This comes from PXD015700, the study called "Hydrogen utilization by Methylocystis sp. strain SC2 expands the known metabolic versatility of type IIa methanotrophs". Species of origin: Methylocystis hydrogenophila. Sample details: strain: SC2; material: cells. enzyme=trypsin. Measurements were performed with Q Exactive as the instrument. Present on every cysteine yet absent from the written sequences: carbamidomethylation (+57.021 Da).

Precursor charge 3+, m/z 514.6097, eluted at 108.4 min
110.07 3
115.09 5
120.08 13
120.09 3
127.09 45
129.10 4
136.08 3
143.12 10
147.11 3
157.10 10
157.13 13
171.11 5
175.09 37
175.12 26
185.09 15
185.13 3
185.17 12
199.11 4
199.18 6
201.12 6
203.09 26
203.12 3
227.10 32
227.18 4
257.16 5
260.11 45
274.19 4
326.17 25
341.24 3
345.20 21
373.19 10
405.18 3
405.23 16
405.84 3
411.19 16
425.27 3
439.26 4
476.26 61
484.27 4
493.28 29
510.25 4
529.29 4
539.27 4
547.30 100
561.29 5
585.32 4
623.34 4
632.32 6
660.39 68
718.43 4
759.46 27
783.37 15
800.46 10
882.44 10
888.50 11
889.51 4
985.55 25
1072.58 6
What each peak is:
175.12 → y1
274.19 → y2
405.23 → y3
476.26 → y4
547.30 → y5
660.39 → y6
759.46 → y7
888.50 → y8
985.55 → y9
493.28 → y9^2+
1072.58 → y10
585.32 → y11^2+
203.09 → b2
260.11 → b3
373.19 → b4
783.37 → b8
882.44 → b9
257.16 → y2-NH3
484.27 → y9-H2O^2+
539.27 → b6-H2O
175.09 → a2
345.20 → a4
143.12 → internal GL-CO
157.10 → internal PS-CO
157.13 → internal LA-CO
171.11 → internal GL
185.09 → internal PS
185.13 → internal LA
199.11 → internal PE-CO
227.10 → internal PE
326.17 → internal PEV
411.19 → internal PSPE
439.26 → internal PEVL
510.25 → internal PSPEV
623.34 → internal PSPEVL
Proposed sequence: AMGLPSPEVLAAMVR
Est. probability: 99%
Modified residues: none
Molecular formula: C67H116N18O19S2
Theoretical neutral mass: 1540.8106 Da
Explained intensity: 82%
Bonds covered: 13 of 14
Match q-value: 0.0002
Protein match: UDP-N-acetylmuramate--L-alanine ligase (murC, A0ABX6EK46)
Residues: 421-435
Neutral mass: 1540.807 Da
Residues whose order the peaks leave open: A1-M2